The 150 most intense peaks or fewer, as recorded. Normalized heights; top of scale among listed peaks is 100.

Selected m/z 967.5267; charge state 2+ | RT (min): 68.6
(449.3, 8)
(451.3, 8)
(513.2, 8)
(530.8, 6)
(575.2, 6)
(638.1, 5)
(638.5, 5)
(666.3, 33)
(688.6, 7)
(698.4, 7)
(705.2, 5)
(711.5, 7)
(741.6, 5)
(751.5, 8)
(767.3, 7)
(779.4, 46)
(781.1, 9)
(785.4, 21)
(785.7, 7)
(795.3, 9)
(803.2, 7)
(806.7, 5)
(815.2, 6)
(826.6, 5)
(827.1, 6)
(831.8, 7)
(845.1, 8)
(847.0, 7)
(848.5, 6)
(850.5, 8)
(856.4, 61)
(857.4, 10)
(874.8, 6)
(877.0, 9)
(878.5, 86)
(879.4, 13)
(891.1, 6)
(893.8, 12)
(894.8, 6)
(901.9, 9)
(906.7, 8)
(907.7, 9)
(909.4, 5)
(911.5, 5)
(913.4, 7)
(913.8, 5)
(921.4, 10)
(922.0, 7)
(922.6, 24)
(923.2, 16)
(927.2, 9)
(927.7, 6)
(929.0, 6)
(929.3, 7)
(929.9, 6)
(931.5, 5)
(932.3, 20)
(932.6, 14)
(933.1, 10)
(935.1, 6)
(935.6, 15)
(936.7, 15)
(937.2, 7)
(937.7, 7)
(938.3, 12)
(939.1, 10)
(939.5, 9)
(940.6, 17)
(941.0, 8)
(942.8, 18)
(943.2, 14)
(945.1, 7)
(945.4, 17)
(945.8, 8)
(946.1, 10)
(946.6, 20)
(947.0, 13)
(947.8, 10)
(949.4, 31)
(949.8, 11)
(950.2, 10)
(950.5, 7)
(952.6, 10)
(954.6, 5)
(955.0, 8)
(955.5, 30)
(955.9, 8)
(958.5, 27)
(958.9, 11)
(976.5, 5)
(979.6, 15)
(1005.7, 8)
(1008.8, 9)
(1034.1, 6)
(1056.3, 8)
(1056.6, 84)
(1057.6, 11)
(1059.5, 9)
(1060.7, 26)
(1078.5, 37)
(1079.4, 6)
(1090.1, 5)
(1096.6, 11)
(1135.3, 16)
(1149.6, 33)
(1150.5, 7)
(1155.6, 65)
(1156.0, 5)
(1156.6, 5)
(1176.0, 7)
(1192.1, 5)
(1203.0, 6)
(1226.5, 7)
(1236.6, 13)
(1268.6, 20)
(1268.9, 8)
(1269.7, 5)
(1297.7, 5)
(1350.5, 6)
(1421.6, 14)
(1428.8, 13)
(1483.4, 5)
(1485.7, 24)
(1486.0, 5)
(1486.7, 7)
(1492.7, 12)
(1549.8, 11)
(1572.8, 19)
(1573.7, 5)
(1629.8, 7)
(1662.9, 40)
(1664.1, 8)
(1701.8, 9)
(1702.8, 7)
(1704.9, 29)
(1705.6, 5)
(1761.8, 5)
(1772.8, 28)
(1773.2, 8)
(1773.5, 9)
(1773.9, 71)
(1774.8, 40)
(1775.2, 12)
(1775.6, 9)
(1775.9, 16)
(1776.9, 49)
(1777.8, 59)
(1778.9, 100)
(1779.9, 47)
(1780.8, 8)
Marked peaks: b2 (449.3), y5 (513.2), b4 (666.3), y7 (698.4), b5 (779.4), y8 (785.4), a6 (850.5), y9 (856.4), y9 M+1 (857.4), b6 (878.5), b6 M+1 (879.4), y10 (955.5), precursor-18^2+ (958.5), b7 (979.6), y11 (1056.6), y11 M+1 (1057.6), b8 (1078.5), b8 M+1 (1079.4), b9 (1149.6), b9 M+1 (1150.5), y12 (1155.6), b10 (1236.6), y13 (1268.6), b12 (1421.6), y14 (1428.8), y15 (1485.7), b13 (1492.7), b14 (1549.8), y16 (1572.8), y16 M+1 (1573.7), b15 (1662.9)
Putative IDs:
1. (+304.21)-GSGC(+57.02)IVTVASNAAGIPR: 0.99
Mods: a TMTpro tag on the N-terminus and carbamidomethylation on C4; Formula: C75[13C]7H141N23[15N]2O26S; Calculated mass: 1933.0376 Da; Explained intensity: 36%; Backbone bonds with an ion: 14 of 16; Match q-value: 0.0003; From protein: 2,3-dihydro-2,3-dihydroxybenzoate dehydrogenase (KY5_3428, A0A291QA94); Organism: Streptomyces formicae

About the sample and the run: Taxonomy: Streptomyces formicae. Protease used: trypsin. The mass spectrometer used was Orbitrap Eclipse, with CID as the fragmentation method. The fragment scans are low resolution (about ±0.5 m/z).